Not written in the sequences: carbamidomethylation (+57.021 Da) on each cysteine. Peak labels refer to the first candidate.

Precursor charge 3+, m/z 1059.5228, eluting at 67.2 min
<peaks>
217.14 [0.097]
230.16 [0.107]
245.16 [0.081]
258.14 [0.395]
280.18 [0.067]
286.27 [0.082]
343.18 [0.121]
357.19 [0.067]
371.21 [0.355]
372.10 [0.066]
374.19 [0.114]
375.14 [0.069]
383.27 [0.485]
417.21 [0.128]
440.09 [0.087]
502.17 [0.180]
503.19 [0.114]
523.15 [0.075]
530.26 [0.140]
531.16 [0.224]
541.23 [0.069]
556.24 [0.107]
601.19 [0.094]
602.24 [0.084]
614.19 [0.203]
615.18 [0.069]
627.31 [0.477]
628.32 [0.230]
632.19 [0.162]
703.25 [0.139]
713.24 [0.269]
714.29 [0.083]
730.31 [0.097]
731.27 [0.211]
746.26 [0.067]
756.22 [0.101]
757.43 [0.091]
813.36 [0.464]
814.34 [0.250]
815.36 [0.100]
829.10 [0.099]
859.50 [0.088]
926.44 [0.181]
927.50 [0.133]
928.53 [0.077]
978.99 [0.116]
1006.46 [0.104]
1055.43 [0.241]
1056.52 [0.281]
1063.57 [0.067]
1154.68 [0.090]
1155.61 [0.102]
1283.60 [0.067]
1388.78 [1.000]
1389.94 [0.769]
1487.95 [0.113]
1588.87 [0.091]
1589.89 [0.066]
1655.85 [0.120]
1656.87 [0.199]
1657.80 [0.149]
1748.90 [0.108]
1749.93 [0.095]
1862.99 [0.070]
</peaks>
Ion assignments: 627.31 is y6 | 813.36 is y8 | 371.21 is b4-NH3 | 814.34 is y8 13C | 1055.43 is y10 | 628.32 is y6 13C | 926.44 is y9 | 530.26 is y5 | 927.50 is y9 13C | 417.21 is y4 | 343.18 is y3-NH3 | 1655.85 is y15 | 556.24 is b6-H2O | 756.22 is y7 | 1154.68 is y11 | 372.10 is b4-NH3 13C
Best hit: ASQTSVYLQEWDIPFEQVELGEPIGQGR
Probability: 90%
Mods: none; Calculated monoisotopic mass: 3175.5462 Da; Error: +0.1 ppm; Backbone bonds with an ion: 9 of 27; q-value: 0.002; Protein: Kinase suppressor of Ras 1 (KSR1, Q8IVT5); Protein's organism: Homo sapiens; Residues whose order the peaks leave open: A1-I13, P14-Q17, G25-R28

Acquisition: Organisms in this study: Homo sapiens and Human coronavirus OC43. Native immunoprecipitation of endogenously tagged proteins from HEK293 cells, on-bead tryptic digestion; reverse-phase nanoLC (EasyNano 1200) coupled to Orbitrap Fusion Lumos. Sample conditions: strain: HEK293; material: cells. Digested with trypsin. Acquired on Orbitrap Fusion Lumos with HCD. Fragment tolerance: 0.5 m/z.